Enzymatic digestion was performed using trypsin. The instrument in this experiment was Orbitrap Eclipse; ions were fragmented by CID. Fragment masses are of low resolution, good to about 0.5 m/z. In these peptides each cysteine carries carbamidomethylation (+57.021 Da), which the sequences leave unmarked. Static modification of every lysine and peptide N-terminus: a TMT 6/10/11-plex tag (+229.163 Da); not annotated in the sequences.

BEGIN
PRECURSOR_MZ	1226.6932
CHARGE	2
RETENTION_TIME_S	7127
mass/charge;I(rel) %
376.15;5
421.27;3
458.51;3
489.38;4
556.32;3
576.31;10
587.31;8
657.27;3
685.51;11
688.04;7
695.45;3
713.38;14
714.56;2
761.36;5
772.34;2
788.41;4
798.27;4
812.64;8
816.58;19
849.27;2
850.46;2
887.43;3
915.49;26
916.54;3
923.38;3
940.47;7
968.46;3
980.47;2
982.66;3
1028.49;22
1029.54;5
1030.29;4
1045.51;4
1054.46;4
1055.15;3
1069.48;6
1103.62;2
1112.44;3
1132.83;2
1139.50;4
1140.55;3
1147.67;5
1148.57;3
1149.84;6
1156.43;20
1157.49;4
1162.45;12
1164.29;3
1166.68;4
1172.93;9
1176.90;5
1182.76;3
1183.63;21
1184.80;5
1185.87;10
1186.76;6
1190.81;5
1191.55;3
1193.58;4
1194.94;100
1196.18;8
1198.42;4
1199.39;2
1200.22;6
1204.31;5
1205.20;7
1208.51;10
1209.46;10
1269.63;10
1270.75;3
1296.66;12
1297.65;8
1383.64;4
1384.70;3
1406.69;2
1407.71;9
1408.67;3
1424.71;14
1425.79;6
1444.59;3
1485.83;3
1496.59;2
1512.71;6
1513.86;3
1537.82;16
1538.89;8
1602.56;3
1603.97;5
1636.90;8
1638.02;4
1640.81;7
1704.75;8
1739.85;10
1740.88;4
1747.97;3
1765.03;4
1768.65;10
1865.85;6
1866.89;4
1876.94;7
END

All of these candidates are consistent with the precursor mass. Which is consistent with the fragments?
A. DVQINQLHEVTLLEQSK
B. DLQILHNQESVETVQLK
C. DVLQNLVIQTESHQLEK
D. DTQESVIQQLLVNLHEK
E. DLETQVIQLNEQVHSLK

The answer is E.

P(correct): 99%
Ions assigned:
  376.15 y1
  489.38 y2
  576.31 y3
  587.31 b3
  695.45 y4-H2O
  713.38 y4
  714.56 y4 13C
  788.41 a5
  798.27 b5-H2O
  887.43 a6
  915.49 b6
  916.54 b6 13C
  923.38 y6-NH3
  940.47 y6
  1028.49 b7
  1029.54 b7 13C
  1069.48 y7
  1139.50 b8-NH3
  1140.55 b8-NH3 13C
  1156.43 b8
  1157.49 b8 13C
  1183.63 y8
  1184.80 y8 13C
  1269.63 b9
  1270.75 b9 13C
  1296.66 y9
  1297.65 y9 13C
  1383.64 b10
  1384.70 b10 13C
  1406.69 y10-H2O
  1407.71 y10-NH3
  1408.67 y10-NH3 13C
  1424.71 y10
  1425.79 y10 13C
  1512.71 b11
  1513.86 b11 13C
  1537.82 y11
  1538.89 y11 13C
  1636.90 y12
  1638.02 y12 13C
  1640.81 b12
  1739.85 b13
  1740.88 b13 13C
  1747.97 y13-NH3
  1765.03 y13
  1876.94 b14